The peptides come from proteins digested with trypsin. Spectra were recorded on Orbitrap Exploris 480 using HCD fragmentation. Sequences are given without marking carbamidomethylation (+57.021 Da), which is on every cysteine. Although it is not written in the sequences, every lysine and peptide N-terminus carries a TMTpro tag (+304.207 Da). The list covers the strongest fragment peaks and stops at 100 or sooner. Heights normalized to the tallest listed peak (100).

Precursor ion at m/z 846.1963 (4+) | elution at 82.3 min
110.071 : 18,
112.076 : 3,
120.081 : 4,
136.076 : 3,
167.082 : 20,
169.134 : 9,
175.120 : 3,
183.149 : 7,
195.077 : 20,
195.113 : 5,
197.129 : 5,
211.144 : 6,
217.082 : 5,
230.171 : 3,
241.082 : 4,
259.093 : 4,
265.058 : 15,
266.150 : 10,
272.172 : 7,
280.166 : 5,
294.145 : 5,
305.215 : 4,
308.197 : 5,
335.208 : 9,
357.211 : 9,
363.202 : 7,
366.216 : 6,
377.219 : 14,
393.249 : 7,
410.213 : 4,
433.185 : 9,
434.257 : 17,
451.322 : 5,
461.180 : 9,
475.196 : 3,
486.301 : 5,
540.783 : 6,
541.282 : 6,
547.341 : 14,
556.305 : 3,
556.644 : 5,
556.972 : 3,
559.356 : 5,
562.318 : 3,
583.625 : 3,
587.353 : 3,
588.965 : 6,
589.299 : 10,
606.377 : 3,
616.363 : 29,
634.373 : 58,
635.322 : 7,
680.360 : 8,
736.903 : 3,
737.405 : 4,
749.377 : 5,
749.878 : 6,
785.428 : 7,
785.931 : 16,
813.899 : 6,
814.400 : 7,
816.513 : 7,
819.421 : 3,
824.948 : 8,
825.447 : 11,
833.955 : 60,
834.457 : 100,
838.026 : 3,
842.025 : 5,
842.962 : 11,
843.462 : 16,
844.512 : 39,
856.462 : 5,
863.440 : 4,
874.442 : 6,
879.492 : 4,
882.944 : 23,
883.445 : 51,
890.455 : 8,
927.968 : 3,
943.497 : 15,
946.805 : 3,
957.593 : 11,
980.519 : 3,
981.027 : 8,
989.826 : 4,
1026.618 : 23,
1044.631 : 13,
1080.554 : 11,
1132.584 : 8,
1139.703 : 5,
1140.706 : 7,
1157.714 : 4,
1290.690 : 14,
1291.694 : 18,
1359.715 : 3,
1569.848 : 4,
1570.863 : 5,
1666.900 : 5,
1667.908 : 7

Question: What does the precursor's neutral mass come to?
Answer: A neutral mass of 3380.756 Da follows from (m/z − 1.00728) × 4.

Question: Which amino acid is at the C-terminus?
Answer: It is arginine (R).

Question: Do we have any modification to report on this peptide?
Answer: Yes. Modification list: phosphorylation on S10 and phosphorylation on S16.

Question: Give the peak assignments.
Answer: [(175.120, "y1 +R"), (272.172, "y2 +P"), (486.301, "y4 +TL"), (856.462, "y7 +NQQ"), (943.497, "y8 +S"), (1080.554, "y9 +H"), (540.783, "y9++"), (1290.690, "y11 +PI"), (882.944, "y15++"), (588.965, "y15+++"), (434.257, "b1 +E"), (547.341, "b2 +L"), (634.373, "b3 +S"), (844.512, "b5 +PL"), (957.593, "b6 +I"), (1044.631, "b7 +S"), (1157.714, "b8 +L"), (363.202, "y6-NH3++"), (1359.715, "y12-H3PO4"), (680.360, "y12-H3PO4++"), (736.903, "y13-H3PO4++"), (1569.848, "y14-H3PO4"), (785.428, "y14-H3PO4++"), (1666.900, "y15-H3PO4"), (833.955, "y15-H3PO4++"), (616.363, "b3-H2O"), (1026.618, "b7-H2O"), (1139.703, "b8-H2O"), (606.377, "a3"), (816.513, "a5"), (169.134, "int. PV-CO"), (183.149, "int. PL-CO"), (195.113, "int. PP"), (197.129, "int. PV"), (211.144, "int. PL"), (265.058, "int. PS[+79.9663]"), (308.197, "int. PPL"), (461.180, "int. PS[+79.9663]PV"), (475.196, "int. LPS[+79.9663]P"), (110.071, "immonium H"), (305.215, "whole tag"), (541.282, "y9++ iso1"), (589.299, "y15+++ iso1"), (737.405, "y13-H3PO4++ iso1"), (834.457, "y15-H3PO4++ iso1"), (1140.706, "b8-H2O iso1"), (1291.694, "y11 iso1"), (1570.863, "y14-H3PO4 iso1"), (1667.908, "y15-H3PO4 iso1")]

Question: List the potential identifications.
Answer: ELSPLISLPS[+79.9663]PVPPLS[+79.9663]PIHSNQQTLPR [0.99]